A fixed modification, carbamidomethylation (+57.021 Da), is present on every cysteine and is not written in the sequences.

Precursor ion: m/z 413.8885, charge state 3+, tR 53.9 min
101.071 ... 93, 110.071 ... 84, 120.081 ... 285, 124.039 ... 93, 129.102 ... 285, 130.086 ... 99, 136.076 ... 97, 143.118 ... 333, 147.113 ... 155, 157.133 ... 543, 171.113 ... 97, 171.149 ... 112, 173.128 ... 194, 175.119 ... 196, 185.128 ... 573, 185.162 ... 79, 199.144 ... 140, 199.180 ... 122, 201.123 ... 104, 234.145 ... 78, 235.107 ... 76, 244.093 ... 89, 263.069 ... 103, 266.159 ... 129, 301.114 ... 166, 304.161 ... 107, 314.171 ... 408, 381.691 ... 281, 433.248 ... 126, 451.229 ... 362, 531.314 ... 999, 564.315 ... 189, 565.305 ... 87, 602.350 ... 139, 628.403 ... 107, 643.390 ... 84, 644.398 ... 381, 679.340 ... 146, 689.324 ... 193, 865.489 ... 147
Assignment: GLGM[Oxidation]PEHLITR
Estimated probability: 90%
PTMs: oxidation on M4
Theoretical neutral mass: 1238.6441 Da
Precursor error: -0.4 ppm
Share of listed intensity explained: 12%
Measured neutral mass: 1238.644 Da
Order not fixed by the main ion series: G1-L2, G3-M4, P5-T10
Fragment ions:
175.119	y1
865.489	y7
433.248	y7++
171.113	b2
143.118	a2
110.071	imm H

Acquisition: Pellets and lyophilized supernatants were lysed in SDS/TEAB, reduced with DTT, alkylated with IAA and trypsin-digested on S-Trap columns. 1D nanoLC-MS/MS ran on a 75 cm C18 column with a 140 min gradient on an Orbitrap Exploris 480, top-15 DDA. Proteins were proteolysed with trypsin. Spectra from Orbitrap Exploris 480, fragmentation method HCD.